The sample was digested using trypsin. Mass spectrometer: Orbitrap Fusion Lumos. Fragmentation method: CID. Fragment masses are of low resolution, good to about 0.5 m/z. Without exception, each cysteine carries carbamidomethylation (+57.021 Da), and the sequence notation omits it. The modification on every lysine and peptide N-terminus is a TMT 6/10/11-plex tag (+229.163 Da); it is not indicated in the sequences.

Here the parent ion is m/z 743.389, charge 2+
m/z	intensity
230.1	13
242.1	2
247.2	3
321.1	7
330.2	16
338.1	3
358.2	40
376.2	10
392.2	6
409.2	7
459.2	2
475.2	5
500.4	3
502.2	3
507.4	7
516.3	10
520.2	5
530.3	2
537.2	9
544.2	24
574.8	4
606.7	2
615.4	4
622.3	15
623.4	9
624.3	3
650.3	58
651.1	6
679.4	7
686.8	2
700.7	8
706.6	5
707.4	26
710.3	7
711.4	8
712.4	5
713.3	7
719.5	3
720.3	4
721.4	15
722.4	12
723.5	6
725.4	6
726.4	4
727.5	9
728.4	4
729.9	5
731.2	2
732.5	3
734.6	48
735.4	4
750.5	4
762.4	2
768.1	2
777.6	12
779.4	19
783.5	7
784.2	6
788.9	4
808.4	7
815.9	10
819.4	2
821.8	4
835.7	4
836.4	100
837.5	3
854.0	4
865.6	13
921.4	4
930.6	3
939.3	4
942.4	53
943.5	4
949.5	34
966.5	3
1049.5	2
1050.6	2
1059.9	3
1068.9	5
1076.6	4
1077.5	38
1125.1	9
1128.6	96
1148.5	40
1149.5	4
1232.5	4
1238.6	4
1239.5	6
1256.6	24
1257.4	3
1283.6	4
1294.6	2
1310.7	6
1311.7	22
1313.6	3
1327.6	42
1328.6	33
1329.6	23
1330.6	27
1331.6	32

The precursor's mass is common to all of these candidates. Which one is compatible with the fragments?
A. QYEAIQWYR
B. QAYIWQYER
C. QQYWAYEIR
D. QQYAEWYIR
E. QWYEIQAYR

Choice E, QWYEIQAYR. Compare the matched b and y ions: 8 for A, 3 for B, 7 for C, 6 for D and 15 for E.

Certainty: high
Interpreted peaks:
| m/z | ion |
|---|---|
| 321.1 | y2-NH3 |
| 330.2 | a1 |
| 338.1 | y2 |
| 358.2 | b1 |
| 392.2 | y3-NH3 |
| 409.2 | y3 |
| 516.3 | a2 |
| 520.2 | y4-NH3 |
| 537.2 | y4 |
| 544.2 | b2 |
| 650.3 | y5 |
| 679.4 | a3 |
| 707.4 | b3 |
| 734.6 | parent-H2O++ |
| 762.4 | y6-NH3 |
| 779.4 | y6 |
| 808.4 | a4 |
| 819.4 | b4-NH3 |
| 836.4 | b4 |
| 837.5 | b4 M+1 |
| 921.4 | a5 |
| 942.4 | y7 |
| 943.5 | y7 M+1 |
| 949.5 | b5 |
| 1049.5 | a6 |
| 1077.5 | b6 |
| 1128.6 | y8 |
| 1148.5 | b7 |
| 1149.5 | b7 M+1 |
| 1283.6 | a8 |
| 1294.6 | b8-NH3 |
| 1311.7 | b8 |